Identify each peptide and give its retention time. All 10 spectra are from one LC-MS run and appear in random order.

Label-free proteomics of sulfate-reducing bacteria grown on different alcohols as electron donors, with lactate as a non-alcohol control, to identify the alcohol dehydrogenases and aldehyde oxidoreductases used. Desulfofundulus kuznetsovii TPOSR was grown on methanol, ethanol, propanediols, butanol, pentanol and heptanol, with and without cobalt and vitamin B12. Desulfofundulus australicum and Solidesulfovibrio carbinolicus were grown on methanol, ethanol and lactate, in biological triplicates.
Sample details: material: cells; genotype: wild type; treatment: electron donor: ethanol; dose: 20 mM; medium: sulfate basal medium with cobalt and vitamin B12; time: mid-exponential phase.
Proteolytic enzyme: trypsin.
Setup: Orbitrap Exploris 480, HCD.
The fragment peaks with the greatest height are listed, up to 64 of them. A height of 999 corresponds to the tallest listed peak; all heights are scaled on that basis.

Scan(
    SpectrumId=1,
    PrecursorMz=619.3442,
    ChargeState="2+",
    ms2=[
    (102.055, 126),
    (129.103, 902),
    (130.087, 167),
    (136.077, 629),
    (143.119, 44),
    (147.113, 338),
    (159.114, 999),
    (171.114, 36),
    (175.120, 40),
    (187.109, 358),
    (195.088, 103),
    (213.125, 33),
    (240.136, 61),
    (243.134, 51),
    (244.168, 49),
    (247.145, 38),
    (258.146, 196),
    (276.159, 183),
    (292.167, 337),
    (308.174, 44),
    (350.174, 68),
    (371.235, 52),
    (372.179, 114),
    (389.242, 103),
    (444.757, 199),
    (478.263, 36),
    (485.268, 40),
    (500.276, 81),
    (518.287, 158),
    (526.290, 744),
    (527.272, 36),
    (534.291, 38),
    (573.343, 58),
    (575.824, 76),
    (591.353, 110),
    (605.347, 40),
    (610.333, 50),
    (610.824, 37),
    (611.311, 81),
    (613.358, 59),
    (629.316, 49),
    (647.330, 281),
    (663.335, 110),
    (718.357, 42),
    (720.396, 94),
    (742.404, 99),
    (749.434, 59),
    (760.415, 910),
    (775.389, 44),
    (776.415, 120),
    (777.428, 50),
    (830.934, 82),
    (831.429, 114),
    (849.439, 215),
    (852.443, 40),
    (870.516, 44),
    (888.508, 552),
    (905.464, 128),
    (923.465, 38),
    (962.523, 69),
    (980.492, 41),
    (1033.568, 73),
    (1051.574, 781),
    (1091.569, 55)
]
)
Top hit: SVYKLEEIEK (0.99)
Annotation:
* 147.113 = y1
* 276.159 = y2
* 389.242 = y3
* 518.287 = y4
* 647.330 = y5
* 760.415 = y6
* 888.508 = y7
* 444.757 = y7++
* 1051.574 = y8
* 526.290 = y8++
* 575.824 = y9++
* 187.109 = b2
* 350.174 = b3
* 478.263 = b4
* 591.353 = b5
* 720.396 = b6
* 849.439 = b7
* 962.523 = b8
* 1091.569 = b9
* 129.103 = y1-H2O
* 130.087 = y1-NH3
* 258.146 = y2-H2O
* 371.235 = y3-H2O
* 500.276 = y4-H2O
* 629.316 = y5-H2O
* 742.404 = y6-H2O
* 1033.568 = y8-H2O
* 573.343 = b5-H2O
* 831.429 = b7-H2O
* 159.114 = a2
* 610.333 = precursor-H2O++
* 610.824 = precursor-NH3++
* 243.134 = internal-LE
* 292.167 = internal-YK
* 372.179 = internal-LEE
* 102.055 = imm(E)
* 136.077 = imm(Y)
RT: 18.0 min

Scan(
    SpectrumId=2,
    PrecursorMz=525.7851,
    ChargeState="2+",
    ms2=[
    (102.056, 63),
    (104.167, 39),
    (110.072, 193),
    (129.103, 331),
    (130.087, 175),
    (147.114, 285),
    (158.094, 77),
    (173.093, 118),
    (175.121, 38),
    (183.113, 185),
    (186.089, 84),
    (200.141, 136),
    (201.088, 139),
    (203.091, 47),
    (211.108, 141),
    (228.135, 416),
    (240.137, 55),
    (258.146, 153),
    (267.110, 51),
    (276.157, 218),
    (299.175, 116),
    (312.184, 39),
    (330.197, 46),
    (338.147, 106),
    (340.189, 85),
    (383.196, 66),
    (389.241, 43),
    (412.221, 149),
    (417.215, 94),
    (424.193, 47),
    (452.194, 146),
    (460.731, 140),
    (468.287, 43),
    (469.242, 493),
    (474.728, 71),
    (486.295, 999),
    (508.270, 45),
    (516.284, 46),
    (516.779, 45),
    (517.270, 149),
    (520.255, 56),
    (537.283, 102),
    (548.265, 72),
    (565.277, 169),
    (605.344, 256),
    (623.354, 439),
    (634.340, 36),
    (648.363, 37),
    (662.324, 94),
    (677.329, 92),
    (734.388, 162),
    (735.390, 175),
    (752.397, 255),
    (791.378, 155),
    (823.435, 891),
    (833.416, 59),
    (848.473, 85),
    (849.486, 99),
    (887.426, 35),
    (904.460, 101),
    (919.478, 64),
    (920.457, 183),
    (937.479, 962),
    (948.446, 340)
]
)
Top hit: INAEHPIEK (0.99)
Annotation:
* 147.114 = y1
* 276.157 = y2
* 389.241 = y3
* 486.295 = y4
* 623.354 = y5
* 312.184 = y5++
* 752.397 = y6
* 823.435 = y7
* 412.221 = y7++
* 937.479 = y8
* 469.242 = y8++
* 228.135 = b2
* 299.175 = b3
* 565.277 = b5
* 662.324 = b6
* 904.460 = b8
* 129.103 = y1-H2O
* 130.087 = y1-NH3
* 258.146 = y2-H2O
* 468.287 = y4-H2O
* 605.344 = y5-H2O
* 734.388 = y6-H2O
* 920.457 = y8-NH3
* 460.731 = y8-NH3++
* 211.108 = b2-NH3
* 887.426 = b8-NH3
* 200.141 = a2
* 537.283 = a5
* 516.779 = precursor-H2O++
* 517.270 = precursor-NH3++
* 158.094 = internal-NA-CO
* 173.093 = internal-AE-CO
* 186.089 = internal-NA
* 201.088 = internal-AE
* 267.110 = internal-EH
* 338.147 = internal-AEH
* 340.189 = internal-PIE
* 452.194 = internal-NAEH
* 102.056 = imm(E)
* 110.072 = imm(H)
RT: 7.9 min

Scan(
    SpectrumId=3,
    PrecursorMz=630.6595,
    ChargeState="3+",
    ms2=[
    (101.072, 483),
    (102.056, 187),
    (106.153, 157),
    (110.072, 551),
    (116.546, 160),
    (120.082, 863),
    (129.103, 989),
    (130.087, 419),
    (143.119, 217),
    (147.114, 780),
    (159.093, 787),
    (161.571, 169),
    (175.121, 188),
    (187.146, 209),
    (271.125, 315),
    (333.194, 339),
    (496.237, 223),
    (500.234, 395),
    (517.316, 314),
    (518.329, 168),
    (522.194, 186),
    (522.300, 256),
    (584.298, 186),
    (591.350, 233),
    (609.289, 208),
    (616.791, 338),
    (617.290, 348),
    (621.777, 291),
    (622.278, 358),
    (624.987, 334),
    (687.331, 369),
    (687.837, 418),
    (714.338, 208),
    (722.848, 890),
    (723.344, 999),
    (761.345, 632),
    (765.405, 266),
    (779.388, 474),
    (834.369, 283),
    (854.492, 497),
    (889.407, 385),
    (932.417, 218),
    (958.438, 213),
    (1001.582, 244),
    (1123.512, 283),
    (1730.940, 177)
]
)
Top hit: MRPDFNQFSHIALWK (0.99)
Annotation:
* 147.114 = y1
* 333.194 = y2
* 517.316 = y4
* 854.492 = y7
* 500.234 = b4
* 761.345 = b6
* 889.407 = b7
* 1123.512 = b9
* 687.331 = b11++
* 722.848 = b12++
* 779.388 = b13++
* 129.103 = y1-H2O
* 130.087 = y1-NH3
* 271.125 = b2-NH3
* 621.777 = b10-H2O++
* 622.278 = b10-NH3++
* 714.338 = b12-NH3++
* 624.987 = precursor-NH3+++
* 101.072 = imm(Q)
* 110.072 = imm(H)
* 120.082 = imm(F)
* 159.093 = imm(W)
* 687.837 = b11++ M+1
* 723.344 = b12++ M+1
RT: 31.7 min

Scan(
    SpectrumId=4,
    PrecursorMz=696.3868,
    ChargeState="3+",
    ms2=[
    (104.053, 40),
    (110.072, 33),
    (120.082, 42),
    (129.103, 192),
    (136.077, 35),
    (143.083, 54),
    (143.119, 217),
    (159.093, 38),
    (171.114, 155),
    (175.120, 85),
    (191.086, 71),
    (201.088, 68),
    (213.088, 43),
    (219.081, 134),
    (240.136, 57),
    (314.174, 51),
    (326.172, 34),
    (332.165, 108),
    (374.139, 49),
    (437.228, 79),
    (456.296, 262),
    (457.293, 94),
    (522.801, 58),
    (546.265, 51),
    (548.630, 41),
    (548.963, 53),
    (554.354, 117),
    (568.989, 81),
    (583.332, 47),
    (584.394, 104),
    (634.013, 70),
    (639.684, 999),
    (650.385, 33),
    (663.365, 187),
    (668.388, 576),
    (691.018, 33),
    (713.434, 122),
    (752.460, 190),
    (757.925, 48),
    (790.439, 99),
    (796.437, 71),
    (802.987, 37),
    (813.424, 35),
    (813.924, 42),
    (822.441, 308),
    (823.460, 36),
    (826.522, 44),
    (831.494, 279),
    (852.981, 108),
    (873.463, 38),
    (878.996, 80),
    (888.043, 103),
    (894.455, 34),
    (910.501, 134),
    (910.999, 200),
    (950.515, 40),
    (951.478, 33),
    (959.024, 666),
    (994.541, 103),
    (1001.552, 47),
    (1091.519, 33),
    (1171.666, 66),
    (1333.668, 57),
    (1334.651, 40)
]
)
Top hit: VAPDIYRLDMSLEKPLAR (0.99)
Annotation:
* 175.120 = y1
* 456.296 = y4
* 584.394 = y5
* 713.434 = y6
* 826.522 = y7
* 522.801 = y9++
* 796.437 = y13++
* 852.981 = y14++
* 910.501 = y15++
* 959.024 = y16++
* 639.684 = y16+++
* 994.541 = y17++
* 663.365 = y17+++
* 171.114 = b2
* 950.515 = y16-NH3++
* 143.119 = a2
* 326.172 = internal-PDI
* 332.165 = internal-MSL
* 104.053 = imm(M)
* 136.077 = imm(Y)
* 910.999 = y15++ M+1
RT: 28.9 min

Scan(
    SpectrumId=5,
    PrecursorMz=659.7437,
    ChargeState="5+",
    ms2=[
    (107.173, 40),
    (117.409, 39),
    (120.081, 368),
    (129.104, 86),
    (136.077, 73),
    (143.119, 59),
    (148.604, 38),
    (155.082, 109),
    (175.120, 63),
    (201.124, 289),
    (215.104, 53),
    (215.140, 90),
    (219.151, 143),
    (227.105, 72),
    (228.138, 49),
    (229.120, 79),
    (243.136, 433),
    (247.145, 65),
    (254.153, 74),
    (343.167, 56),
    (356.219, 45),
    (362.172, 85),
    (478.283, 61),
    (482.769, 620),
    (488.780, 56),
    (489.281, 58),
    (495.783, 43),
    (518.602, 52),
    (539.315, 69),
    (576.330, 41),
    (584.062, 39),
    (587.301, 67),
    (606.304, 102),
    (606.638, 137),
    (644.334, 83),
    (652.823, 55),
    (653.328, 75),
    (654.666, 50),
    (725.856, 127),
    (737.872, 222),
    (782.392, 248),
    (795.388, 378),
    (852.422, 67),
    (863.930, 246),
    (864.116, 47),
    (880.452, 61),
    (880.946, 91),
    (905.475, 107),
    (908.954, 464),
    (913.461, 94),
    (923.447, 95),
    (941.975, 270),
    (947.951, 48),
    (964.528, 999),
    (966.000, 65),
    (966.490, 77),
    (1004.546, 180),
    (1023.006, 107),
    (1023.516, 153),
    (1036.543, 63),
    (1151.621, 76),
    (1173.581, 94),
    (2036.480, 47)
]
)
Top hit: VKNITEYGVFVDLGGLDGLMHITDMSWKR (0.99)
Annotation:
* 175.120 = y1
* 576.330 = y4
* 923.447 = y7
* 1036.543 = y8
* 1173.581 = y9
* 587.301 = y9++
* 652.823 = y10++
* 737.872 = y12++
* 795.388 = y13++
* 880.452 = y15++
* 908.954 = y16++
* 606.304 = y16+++
* 1023.006 = y18++
* 905.475 = b8
* 1004.546 = b9
* 1151.621 = b10
* 219.151 = b4-H2O++
* 539.315 = b5-NH3
* 228.138 = internal-LGG
* 343.167 = internal-DLGG
* 362.172 = internal-FVD
* 120.081 = imm(F)
* 136.077 = imm(Y)
* 606.638 = y16+++ M+1
* 653.328 = y10++ M+1
* 880.946 = y15++ M+1
* 1023.516 = y18++ M+1
RT: 45.7 min

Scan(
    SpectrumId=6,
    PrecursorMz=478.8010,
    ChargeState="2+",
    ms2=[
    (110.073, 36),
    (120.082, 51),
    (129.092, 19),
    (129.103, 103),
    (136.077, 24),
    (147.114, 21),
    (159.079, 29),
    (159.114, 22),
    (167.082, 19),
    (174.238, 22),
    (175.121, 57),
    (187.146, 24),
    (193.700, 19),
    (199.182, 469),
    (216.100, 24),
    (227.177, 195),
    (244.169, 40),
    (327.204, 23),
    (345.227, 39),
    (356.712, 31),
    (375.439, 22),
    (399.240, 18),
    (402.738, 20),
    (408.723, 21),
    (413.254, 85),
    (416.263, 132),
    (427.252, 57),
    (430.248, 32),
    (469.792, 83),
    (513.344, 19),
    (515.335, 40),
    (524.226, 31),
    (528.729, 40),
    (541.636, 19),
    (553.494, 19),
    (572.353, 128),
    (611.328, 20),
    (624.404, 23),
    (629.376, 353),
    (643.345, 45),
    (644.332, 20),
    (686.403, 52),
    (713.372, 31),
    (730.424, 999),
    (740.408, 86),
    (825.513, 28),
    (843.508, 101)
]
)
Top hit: LLTGGVAGLR (0.99)
Annotation:
* 175.121 = y1
* 345.227 = y3
* 416.263 = y4
* 515.335 = y5
* 572.353 = y6
* 629.376 = y7
* 730.424 = y8
* 843.508 = y9
* 227.177 = b2
* 399.240 = y4-NH3
* 356.712 = y8-H2O++
* 413.254 = y9-H2O++
* 199.182 = a2
* 469.792 = precursor-H2O++
* 159.079 = internal-TG
* 216.100 = internal-TGG
RT: 22.4 min

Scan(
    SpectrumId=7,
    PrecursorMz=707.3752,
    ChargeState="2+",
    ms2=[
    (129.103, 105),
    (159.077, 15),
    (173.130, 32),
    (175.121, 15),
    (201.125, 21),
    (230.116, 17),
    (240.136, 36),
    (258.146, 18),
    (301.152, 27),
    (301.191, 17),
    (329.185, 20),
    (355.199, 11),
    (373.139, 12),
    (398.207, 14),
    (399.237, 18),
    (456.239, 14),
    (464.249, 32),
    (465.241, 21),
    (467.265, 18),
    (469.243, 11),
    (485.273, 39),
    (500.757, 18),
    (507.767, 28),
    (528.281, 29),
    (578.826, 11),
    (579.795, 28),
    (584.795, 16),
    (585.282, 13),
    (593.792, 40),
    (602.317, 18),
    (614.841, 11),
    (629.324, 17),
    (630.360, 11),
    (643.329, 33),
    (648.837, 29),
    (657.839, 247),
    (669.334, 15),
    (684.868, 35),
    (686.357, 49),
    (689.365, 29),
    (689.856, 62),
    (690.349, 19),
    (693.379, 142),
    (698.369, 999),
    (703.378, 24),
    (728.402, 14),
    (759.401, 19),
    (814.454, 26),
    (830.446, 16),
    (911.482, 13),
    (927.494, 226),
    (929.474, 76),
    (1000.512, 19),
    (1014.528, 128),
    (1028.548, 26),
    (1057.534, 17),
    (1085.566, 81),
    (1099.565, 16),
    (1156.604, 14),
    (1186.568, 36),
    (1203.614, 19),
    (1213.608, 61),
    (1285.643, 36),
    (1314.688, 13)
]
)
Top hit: VTGAASPAEAELAAR (0.99)
Annotation:
* 175.121 = y1
* 630.360 = y6
* 759.401 = y7
* 830.446 = y8
* 927.494 = y9
* 464.249 = y9++
* 1014.528 = y10
* 507.767 = y10++
* 1085.566 = y11
* 1156.604 = y12
* 657.839 = y14++
* 201.125 = b2
* 258.146 = b3
* 329.185 = b4
* 648.837 = y14-H2O++
* 240.136 = b3-H2O
* 469.243 = b6-H2O
* 173.130 = a2
* 301.191 = a4
* 698.369 = precursor-H2O++
* 159.077 = internal-TG
* 230.116 = internal-TGA
* 301.152 = internal-TGAA
RT: 18.1 min

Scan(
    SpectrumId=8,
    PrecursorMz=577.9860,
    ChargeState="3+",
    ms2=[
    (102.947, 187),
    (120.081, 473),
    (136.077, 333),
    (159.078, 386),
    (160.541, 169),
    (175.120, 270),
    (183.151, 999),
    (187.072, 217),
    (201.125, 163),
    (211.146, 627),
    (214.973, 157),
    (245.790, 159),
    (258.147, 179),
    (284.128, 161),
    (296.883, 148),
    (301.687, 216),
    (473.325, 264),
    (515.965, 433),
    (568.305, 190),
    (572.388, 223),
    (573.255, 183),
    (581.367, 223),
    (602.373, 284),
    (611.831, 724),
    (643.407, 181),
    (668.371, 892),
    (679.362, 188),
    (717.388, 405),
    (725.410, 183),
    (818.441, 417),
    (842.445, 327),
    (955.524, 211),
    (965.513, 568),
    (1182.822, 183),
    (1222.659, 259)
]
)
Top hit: DAPILSGIFTDEGLKR (0.99)
Annotation:
* 175.120 = y1
* 473.325 = y4
* 602.373 = y5
* 301.687 = y5++
* 717.388 = y6
* 818.441 = y7
* 965.513 = y8
* 568.305 = y10++
* 1222.659 = y11
* 611.831 = y11++
* 668.371 = y12++
* 515.965 = y14+++
* 187.072 = b2
* 284.128 = b3
* 159.078 = a2
* 183.151 = internal-PI-CO
* 201.125 = internal-LS
* 211.146 = internal-PI
* 258.147 = internal-LSG
* 581.367 = internal-PILSGI
* 120.081 = imm(F)
RT: 34.7 min

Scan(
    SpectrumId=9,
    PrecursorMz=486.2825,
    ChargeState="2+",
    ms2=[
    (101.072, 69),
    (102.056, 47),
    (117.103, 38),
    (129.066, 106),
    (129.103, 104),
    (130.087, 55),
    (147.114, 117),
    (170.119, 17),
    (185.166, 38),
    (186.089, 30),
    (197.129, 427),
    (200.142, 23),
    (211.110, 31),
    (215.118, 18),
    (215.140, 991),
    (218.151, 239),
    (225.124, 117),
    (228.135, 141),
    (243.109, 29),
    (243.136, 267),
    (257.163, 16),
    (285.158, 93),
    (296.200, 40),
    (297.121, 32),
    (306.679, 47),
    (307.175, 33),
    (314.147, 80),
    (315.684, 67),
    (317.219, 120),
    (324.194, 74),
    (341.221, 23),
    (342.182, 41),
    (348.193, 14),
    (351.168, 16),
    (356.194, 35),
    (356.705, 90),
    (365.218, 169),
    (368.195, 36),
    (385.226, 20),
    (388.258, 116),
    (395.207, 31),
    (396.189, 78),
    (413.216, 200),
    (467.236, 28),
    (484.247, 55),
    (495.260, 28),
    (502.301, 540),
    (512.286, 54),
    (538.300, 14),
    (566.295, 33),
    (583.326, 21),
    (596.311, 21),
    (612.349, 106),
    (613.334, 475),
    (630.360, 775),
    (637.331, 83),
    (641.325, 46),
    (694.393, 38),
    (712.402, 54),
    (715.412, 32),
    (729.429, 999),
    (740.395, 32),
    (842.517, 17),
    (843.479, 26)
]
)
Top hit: EIVQNAVAK (0.99)
Annotation:
* 147.114 = y1
* 218.151 = y2
* 317.219 = y3
* 388.258 = y4
* 502.301 = y5
* 630.360 = y6
* 315.684 = y6++
* 729.429 = y7
* 365.218 = y7++
* 842.517 = y8
* 243.136 = b2
* 129.103 = y1-H2O
* 130.087 = y1-NH3
* 200.142 = y2-H2O
* 613.334 = y6-NH3
* 712.402 = y7-NH3
* 356.705 = y7-NH3++
* 225.124 = b2-H2O
* 324.194 = b3-H2O
* 566.295 = b5-H2O
* 637.331 = b6-H2O
* 102.056 = a1
* 215.140 = a2
* 186.089 = internal-NA
* 228.135 = internal-VQ
* 243.109 = internal-QN
* 285.158 = internal-NAV
* 314.147 = internal-QNA
* 341.221 = internal-IVQ
* 342.182 = internal-VQN
* 356.194 = internal-NAVA
* 413.216 = internal-VQNA
* 101.072 = imm(Q)
RT: 10.0 min

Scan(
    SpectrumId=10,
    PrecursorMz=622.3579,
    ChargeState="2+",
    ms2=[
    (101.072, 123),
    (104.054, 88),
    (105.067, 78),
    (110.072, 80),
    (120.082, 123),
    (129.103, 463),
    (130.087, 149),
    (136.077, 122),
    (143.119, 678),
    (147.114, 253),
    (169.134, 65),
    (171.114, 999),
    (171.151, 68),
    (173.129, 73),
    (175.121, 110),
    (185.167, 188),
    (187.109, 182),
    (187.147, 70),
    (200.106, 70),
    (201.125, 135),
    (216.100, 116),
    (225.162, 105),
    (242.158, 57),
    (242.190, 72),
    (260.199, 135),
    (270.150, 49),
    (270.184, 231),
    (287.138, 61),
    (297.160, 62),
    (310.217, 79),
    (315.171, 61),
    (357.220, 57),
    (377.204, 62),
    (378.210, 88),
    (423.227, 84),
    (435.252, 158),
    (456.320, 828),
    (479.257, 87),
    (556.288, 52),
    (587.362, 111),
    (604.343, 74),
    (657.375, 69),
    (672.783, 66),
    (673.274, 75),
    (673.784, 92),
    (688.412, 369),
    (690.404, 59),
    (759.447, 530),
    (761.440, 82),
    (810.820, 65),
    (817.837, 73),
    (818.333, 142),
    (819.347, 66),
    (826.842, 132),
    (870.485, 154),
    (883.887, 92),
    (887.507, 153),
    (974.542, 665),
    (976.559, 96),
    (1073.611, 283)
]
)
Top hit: AVVSQATMPVLK (0.90)
Annotation:
* 147.114 = y1
* 260.199 = y2
* 456.320 = y4
* 587.362 = y5
* 688.412 = y6
* 759.447 = y7
* 887.507 = y8
* 974.542 = y9
* 1073.611 = y10
* 171.114 = b2
* 270.184 = b3
* 357.220 = b4
* 129.103 = y1-H2O
* 130.087 = y1-NH3
* 870.485 = y8-NH3
* 435.252 = y8-H2O++
* 479.257 = y9-NH3++
* 143.119 = a2
* 242.190 = a3
* 187.109 = internal-VS
* 200.106 = internal-QA
* 216.100 = internal-SQ
* 287.138 = internal-SQA
* 297.160 = internal-VSQ-H2O
* 310.217 = internal-PVL
* 315.171 = internal-VSQ
* 101.072 = imm(Q)
* 104.054 = imm(M)
RT: 23.2 min